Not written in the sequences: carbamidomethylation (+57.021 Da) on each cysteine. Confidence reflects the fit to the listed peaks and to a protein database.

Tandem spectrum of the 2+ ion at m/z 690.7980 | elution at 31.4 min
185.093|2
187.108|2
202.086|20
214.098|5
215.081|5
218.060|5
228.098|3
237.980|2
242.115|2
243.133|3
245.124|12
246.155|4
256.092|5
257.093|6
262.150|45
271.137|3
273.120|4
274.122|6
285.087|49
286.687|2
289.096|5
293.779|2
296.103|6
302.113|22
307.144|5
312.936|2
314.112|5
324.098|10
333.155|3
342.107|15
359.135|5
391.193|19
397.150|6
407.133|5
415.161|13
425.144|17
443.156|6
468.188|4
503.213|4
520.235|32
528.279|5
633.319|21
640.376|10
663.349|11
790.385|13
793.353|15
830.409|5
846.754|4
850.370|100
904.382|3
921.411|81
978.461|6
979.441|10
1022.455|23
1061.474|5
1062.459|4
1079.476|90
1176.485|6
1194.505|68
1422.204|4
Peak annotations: 262.150 = y2; 391.193 = y3; 520.235 = y4; 633.319 = y5; 793.353 = y6; 850.370 = y7; 921.411 = y8; 1022.455 = y9; 1079.476 = y10; 1194.505 = y11; 302.113 = b2; 359.135 = b3; 245.124 = y2-NH3; 503.213 = y4-NH3; 904.382 = y8-NH3; 1061.474 = y10-H2O; 1062.459 = y10-NH3; 1176.485 = y11-H2O; 274.122 = a2; 218.060 = int GC; 243.133 = int IE; 289.096 = int AGC
Sequences that fit:
1) WDGTAGCIEESR (0.99)
Mass error: +2.8 ppm
Share of listed intensity explained: 67%
Bond coverage: 10 of 11
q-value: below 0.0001
Order taken from the database: S11-R12

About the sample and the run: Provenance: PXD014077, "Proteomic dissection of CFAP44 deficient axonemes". Species of origin: Leishmania mexicana MHOM/GT/2001/U1103. Conditions of this sample: strain: MHOM/GT/2001/U1103 Cas9 T7; material: flagellar skeletons (axonemes) of promastigotes; genotype: parental (Cas9 T7); extract: detergent- and salt-insoluble flagellar skeleton fraction. The digest was prepared with trypsin. The fragmentation method was HCD, and the measurements were made on Q Exactive.